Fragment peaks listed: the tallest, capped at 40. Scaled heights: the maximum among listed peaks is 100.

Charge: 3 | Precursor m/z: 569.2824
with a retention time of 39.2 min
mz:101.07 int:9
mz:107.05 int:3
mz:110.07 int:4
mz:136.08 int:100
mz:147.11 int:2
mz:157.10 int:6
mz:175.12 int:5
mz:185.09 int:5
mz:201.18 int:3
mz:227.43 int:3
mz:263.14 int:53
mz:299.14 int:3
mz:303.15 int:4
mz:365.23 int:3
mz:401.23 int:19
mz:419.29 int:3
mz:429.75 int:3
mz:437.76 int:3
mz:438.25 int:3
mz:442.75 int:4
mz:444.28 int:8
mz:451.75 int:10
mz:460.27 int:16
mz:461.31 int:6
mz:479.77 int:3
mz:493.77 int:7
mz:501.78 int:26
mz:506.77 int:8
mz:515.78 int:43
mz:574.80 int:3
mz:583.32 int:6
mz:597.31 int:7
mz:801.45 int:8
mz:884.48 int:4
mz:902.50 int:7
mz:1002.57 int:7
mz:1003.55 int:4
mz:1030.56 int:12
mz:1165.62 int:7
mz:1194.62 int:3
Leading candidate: [iTRAQ8plex]-RPQDTQYYSPF, 0.98
Molecular formula: C71[13C]7H112N19[15N]O23
Error: -9.4 ppm
Matched intensity: 69%
Bond coverage: 6 of 10
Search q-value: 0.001
Precursor neutral mass: 1704.825 Da
Residues whose order the peaks leave open: P2-D4, Y8-S9, P10-F11
Interpreted peaks: {"101.07": "imm Q", "136.08": "imm Y", "157.10": "internal SP-CO", "185.09": "internal SP", "263.14": "y2", "401.23": "b4^2+", "442.75": "b5-H2O^2+", "451.75": "b5^2+", "461.31": "b1", "506.77": "b6-H2O^2+", "515.78": "b6^2+", "597.31": "b7^2+", "801.45": "b4", "884.48": "b5-H2O", "902.50": "b5", "1030.56": "b6"}

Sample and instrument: The sample was sourced from Capra hircus. Sample conditions: strain: Anhui white goat; material: ovary; itraq mix: prepubertal and pubertal ovaries. Proteins were proteolysed with trypsin. The data come from Q Exactive HF.